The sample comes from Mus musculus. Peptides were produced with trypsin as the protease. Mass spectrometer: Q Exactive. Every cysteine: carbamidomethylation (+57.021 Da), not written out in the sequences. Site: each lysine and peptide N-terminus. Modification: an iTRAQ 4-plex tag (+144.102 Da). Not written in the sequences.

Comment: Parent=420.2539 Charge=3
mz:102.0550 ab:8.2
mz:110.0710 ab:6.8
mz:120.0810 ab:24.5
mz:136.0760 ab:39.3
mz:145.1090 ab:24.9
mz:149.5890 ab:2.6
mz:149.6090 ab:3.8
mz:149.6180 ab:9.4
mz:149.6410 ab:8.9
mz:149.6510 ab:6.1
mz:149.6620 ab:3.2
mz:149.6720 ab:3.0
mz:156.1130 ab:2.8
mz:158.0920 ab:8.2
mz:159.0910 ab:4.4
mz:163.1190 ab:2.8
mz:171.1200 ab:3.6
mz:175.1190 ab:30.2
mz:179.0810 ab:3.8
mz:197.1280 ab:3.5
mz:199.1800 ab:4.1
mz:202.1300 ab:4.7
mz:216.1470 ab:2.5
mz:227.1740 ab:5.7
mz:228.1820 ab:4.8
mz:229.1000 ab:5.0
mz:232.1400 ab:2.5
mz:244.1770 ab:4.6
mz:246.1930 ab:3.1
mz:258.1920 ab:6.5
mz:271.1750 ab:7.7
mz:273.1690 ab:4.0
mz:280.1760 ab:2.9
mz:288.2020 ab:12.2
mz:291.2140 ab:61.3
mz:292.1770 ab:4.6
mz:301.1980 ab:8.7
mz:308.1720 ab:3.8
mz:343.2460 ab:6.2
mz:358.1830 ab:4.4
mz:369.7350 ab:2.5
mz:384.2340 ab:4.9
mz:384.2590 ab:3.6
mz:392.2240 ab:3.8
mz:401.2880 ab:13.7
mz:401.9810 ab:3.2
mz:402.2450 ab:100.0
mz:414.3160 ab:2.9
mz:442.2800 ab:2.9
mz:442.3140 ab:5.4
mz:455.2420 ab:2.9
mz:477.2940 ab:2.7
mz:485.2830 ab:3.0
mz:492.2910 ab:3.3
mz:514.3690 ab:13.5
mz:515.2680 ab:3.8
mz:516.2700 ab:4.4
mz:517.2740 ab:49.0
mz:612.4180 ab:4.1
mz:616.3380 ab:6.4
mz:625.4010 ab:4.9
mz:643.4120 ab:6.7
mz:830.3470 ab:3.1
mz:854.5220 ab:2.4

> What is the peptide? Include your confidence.
  LGSDVELLLR (99%)

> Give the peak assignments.
- y1, 175.1190
- y2, 288.2020
- y3, 401.2880
- y4, 514.3690
- y5, 643.4120
- b1, 258.1920
- b3, 402.2450
- b4, 517.2740
- b5, 616.3380
- y1-17, 158.0920
- y2-17, 271.1750
- y3-17, 384.2590
- y5-18, 625.4010
- b3-18, 384.2340
- internal LL-28, 199.1800
- internal LL, 227.1740
- immonium E, 102.0550
- intact tag, 145.1090

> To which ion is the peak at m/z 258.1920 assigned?
m/z 258.1920 corresponds to b1, i.e. the first residue (L), charge 1+.

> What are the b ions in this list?
b1, b3, b4 and b5.

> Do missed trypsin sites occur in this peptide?
No, none.

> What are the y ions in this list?
y1, y2, y3, y4 and y5.